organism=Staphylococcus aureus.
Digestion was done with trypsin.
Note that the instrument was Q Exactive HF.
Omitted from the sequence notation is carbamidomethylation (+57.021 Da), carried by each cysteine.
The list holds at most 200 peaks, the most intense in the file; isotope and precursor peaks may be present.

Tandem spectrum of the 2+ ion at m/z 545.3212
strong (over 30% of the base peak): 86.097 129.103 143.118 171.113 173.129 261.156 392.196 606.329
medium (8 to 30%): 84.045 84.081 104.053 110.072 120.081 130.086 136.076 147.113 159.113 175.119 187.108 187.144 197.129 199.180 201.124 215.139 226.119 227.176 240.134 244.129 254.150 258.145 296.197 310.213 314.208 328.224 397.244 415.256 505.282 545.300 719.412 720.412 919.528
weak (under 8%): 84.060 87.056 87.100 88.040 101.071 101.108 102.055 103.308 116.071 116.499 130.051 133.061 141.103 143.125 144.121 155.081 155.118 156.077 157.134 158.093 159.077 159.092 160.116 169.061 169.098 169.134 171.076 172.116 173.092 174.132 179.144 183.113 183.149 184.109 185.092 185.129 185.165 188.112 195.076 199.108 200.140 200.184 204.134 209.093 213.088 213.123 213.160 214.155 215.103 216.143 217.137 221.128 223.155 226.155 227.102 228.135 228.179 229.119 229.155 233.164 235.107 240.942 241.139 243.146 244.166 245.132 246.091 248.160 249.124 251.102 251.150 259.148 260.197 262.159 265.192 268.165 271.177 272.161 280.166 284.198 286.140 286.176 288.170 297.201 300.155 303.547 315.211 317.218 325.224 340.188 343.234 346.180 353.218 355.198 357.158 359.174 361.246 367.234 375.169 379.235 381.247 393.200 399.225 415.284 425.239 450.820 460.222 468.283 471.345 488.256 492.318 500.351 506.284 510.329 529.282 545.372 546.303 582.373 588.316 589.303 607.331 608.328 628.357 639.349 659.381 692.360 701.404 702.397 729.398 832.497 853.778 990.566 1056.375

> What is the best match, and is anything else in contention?
VASLLTLMNK
ID confidence: very high, 99%

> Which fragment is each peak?
- Imm-L/I, 86.097
- a2, 143.118
- b2, 171.113
- y2, 261.156
- y1-H2O, 129.103
- int SL-CO, 173.129
- y3, 392.196
- y5, 606.329
- b3-H2O, 240.134
- y6, 719.412
- b3, 258.145
- int SL, 201.124
- int LT, 215.139
- int LT-CO, 187.144
- y1, 147.113
- int LLT-H2O, 310.213
- Imm-K-NH3, 84.081
- y2-NH3, 244.129
- y4, 505.282
- int ASL-H2O, 254.150
- Imm-M, 104.053
- y1-NH3, 130.086
- int LL-CO, 199.180
- int LT-H2O, 197.129
- int SLL-H2O, 296.197
- int LL, 227.176
- int LLT, 328.224
- int SLLT, 415.256
- y8, 919.528
- y6 isotope, 720.412
- int SLL, 314.208
- y5 isotope, 607.331
- int MN, 246.091
- Imm-L/I isotope, 87.100
- b4-H2O, 353.218
- int AS, 159.077
- int LM-CO, 217.137
- y3 isotope, 393.200
- y2-H2O, 243.146
- int ASL, 272.161
- y2 isotope, 262.159
- Imm-N, 87.056
- b2 isotope, 172.116
- b3 isotope, 259.148
- int LM, 245.132
- y3-NH3, 375.169
- int SL-H2O, 183.113
- int TLM, 346.180
- a2 isotope, 144.121
- int SLL-H2O isotope, 297.201
- y6-H2O, 701.404
- b3-H2O isotope, 241.139
- int LL-CO isotope, 200.184
- y9, 990.566
- int LT isotope, 216.143
- y4 isotope, 506.284
- int LMN, 359.174
- y4-NH3, 488.256
- int SL-CO isotope, 174.132
- int LL isotope, 228.179
- int TLMN, 460.222
- int SLL isotope, 315.211
- Imm-K, 101.108
- y5-NH3, 589.303
- y7, 832.497
- y5-H2O, 588.316

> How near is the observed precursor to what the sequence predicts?
The computed m/z is 545.3205; the error is therefore +1.4 ppm.

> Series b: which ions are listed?
b2 and b3.